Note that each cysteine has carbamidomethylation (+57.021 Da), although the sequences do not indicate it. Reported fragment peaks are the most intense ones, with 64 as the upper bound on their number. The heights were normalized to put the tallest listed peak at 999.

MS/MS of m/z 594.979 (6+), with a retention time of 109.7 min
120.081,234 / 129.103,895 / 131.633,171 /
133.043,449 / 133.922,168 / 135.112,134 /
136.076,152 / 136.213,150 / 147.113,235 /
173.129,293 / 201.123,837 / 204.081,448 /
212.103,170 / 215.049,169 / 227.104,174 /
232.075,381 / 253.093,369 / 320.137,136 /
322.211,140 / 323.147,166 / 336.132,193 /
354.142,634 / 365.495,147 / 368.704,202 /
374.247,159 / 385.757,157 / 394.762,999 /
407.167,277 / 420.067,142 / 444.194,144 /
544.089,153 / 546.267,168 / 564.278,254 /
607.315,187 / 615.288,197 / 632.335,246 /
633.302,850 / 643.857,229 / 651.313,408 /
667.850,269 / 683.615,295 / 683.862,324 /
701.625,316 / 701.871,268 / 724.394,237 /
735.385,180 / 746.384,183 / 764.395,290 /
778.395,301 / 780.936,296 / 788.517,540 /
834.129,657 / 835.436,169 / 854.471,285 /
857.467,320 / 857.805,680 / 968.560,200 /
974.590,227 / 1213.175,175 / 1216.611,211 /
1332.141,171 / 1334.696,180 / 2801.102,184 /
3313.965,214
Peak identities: 147.113 y1; 788.517 y6; 394.762 y6++; 974.590 y8; 632.335 y10++; 1334.696 y11; 667.850 y11++; 724.394 y12++; 780.936 y13++; 854.471 y14++; 857.467 y23+++; 253.093 b2; 354.142 b3; 564.278 b5; 651.313 b6; 764.395 b7; 835.436 b8; 129.103 y1-H2O; 1213.175 y21-NH3++; 336.132 b3-H2O; 546.267 b5-H2O; 633.302 b6-H2O; 746.384 b7-H2O; 173.129 int. LS-CO; 201.123 int. LS; 204.081 int. AC-CO; 232.075 int. AC; 323.147 int. AGGH; 374.247 int. FLL; 120.081 imm. F; 133.043 imm. C(cam); 857.805 y23+++ 13C
Candidates, best first:
* DHTPLSLACAGGHVDVVKFLLACEADPFRKLK | 0.90
Chemical formula: C159H254N44O45S2 | Theoretical neutral mass: 3563.8381 Da | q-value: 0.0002 | Source protein: Ankyrin repeat domain-containing protein 17 isoform X1 (LOC113496677, A0A7E5VUF2) | Location: 626-657 | Precursor neutral mass: 3563.830 Da | Order not fixed by the main ion series: D1-H2, P4-L5, A10-K18, C23-E24, A25-D26, P27-L31

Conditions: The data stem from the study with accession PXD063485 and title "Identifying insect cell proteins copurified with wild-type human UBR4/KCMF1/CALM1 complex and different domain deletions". Source species: Trichoplusia ni. Recorded for this sample: strain: High Five cells; material: purified recombinant human UBR4/KCMF1/CALM1 complex with copurified insect proteins; extract: HisTrap affinity and size-exclusion purification. Proteins were proteolysed with Asp-N. How were the spectra acquired? On Orbitrap Exploris 480, using HCD.